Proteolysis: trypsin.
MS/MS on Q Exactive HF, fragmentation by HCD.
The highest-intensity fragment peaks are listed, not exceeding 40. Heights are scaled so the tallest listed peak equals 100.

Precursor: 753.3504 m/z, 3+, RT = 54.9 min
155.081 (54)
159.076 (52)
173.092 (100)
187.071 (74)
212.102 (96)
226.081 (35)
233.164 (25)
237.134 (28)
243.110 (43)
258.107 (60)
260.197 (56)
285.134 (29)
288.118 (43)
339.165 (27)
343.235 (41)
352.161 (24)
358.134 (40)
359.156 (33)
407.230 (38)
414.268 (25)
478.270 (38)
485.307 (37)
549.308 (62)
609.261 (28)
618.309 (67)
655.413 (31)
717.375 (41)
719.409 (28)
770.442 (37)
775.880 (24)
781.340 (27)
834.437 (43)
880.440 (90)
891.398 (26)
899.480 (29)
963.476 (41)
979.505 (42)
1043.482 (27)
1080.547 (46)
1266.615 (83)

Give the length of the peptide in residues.
It contains 21 residues.

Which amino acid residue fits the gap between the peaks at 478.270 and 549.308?
For a gap of 71.038, the match is alanine (A), with residue mass 71.037.

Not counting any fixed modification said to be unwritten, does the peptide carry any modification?
Yes, this peptide has oxidation on M19.

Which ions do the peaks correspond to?
y2+ +LK (260.197), y3+ +M(ox) (407.230), y4+ +A (478.270), y5+ +A (549.308), y7+ +AV (719.409), y8+ +D (834.437), y9+ +E (963.476), y19++ (1043.482), b2+ +AT (173.092), b4+ +GE (359.156), b8+ (781.340), y3-CH4SO+ (343.235), y4-CH4SO+ (414.268), y5-CH4SO+ (485.307), y7-CH4SO+ (655.413), y8-CH4SO+ (770.442), y9-CH4SO+ (899.480), b2-H2O+ (155.081), b3-H2O+ (212.102), internal-GEA (258.107), internal-TGE (288.118), internal-DVH (352.161)

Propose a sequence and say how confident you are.
ATGEADVHFETHEDAVAAM(ox)LK - 0.99

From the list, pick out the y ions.
y2, y3, y4, y5, y7, y8, y9 and y19.

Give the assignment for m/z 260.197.
The ion at m/z 260.197 is y2+, corresponding to the last 2 residues (LK), charge 1+.

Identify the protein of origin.
G-rich sequence factor 1 (GRSF1, Q12849, Homo sapiens), residues 439 to 459.

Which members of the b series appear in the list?
b2, b4 and b8.